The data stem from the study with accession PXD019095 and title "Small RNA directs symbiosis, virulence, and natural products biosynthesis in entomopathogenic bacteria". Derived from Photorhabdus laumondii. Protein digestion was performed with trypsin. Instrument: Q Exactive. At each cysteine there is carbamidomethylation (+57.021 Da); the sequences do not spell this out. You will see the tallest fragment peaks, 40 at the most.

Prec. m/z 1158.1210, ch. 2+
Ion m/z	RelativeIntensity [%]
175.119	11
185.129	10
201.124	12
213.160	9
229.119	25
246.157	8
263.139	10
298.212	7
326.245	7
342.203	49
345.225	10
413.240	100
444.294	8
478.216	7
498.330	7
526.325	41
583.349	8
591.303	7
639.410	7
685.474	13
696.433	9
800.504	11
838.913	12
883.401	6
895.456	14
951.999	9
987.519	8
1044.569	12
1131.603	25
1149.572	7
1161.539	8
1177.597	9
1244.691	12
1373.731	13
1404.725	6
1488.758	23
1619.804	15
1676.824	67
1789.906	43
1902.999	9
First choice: DIIAILGMDELSEDDKLVVAR
Conf.: very likely
Formula: C100H171N25O35S
Theoretical neutral mass: 2314.2090 Da
Share of listed intensity explained: 89%
Bond coverage: 17 of 20
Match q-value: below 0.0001
Species: Photorhabdus laumondii
Peak annotations: {"y1": 175.119, "y2": 246.157, "y3": 345.225, "y4": 444.294, "y6": 685.474, "y7": 800.504, "y9": 1044.569, "y10": 1131.603, "y11": 1244.691, "y12": 1373.731, "y13": 1488.758, "y14": 1619.804, "y15": 1676.824, "y15(2+)": 838.913, "y16": 1789.906, "y16(2+)": 895.456, "y17": 1902.999, "y17(2+)": 951.999, "y18(2+)": 987.519, "b2": 229.119, "b3": 342.203, "b4": 413.240, "b5": 526.325, "b6": 639.410, "b7": 696.433, "a2": 201.124, "a5": 498.330, "IA internal": 185.129, "LV internal": 213.160, "IIA internal": 298.212}